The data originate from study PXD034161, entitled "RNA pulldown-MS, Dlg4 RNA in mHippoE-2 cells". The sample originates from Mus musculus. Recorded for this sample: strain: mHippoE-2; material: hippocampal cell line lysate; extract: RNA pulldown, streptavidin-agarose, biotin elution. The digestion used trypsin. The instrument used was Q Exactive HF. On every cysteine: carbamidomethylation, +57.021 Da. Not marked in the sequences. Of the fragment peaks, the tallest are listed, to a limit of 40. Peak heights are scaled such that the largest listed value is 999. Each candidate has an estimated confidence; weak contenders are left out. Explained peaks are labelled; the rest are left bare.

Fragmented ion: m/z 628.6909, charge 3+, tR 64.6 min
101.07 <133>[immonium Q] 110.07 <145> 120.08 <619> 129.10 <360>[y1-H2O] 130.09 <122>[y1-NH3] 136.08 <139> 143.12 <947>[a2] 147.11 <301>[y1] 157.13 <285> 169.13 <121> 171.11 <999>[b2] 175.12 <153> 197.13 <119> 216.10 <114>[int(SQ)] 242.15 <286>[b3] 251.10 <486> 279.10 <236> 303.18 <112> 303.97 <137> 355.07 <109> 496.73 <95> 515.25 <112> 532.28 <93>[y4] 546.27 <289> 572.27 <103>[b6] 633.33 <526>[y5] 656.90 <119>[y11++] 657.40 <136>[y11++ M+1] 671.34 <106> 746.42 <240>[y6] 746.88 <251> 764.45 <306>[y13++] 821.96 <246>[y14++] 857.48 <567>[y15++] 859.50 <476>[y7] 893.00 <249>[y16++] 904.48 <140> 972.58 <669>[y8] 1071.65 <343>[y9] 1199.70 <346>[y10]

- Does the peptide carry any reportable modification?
  No.

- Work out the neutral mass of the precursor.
  Mass (neutral) 1883.051 Da, computed as (m/z − 1.00728) × 3.

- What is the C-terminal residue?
  Residue: lysine (K).

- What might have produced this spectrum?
  1. VAADSQLQVILITNDRK (0.99)